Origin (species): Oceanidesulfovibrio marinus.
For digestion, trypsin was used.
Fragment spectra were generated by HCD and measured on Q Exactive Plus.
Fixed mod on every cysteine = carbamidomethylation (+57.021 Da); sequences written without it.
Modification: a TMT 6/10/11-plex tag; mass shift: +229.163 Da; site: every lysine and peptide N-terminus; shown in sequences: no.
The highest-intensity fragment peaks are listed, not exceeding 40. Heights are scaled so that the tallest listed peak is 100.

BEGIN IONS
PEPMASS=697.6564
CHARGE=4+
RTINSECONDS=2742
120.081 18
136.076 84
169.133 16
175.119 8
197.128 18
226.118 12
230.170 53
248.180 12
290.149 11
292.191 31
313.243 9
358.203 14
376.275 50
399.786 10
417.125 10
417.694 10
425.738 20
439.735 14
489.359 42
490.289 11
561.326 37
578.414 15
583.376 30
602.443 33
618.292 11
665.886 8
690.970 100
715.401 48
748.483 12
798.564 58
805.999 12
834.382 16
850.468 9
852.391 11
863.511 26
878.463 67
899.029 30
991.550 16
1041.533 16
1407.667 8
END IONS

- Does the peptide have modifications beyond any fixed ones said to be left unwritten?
  Yes (oxidation on M2).

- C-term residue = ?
  Lysine, K.

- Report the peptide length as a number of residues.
  The peptide has 19 residues.

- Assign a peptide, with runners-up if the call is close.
  IM(+15.99)APGYLADDDPQKPVILK - 99%

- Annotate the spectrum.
  376.28: y1; 489.36: y2; 602.44: y3; 798.56: y5; 399.79: y5 2+; 578.41: y6 2+; 690.97: y8 2+; 748.48: y9 2+; 806.00: y10 2+; 863.51: y11 2+; 899.03: y12 2+; 490.29: b2; 561.33: b3; 715.40: b5; 878.46: b6; 991.55: b7; 1407.67: b11; 850.47: a6; 169.13: internal PV-CO; 197.13: internal PV; 226.12: internal PQ; 417.13: internal ADDD; 583.38: internal PQK; 136.08: imm(Y); 230.17: whole tag

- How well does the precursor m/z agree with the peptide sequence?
  Error in ppm: +3.7 (calculated m/z 697.6538).

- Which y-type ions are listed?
  y1, y2, y3, y5, y6, y8, y9, y10, y11 and y12.

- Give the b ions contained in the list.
  b2, b3, b5, b6, b7 and b11.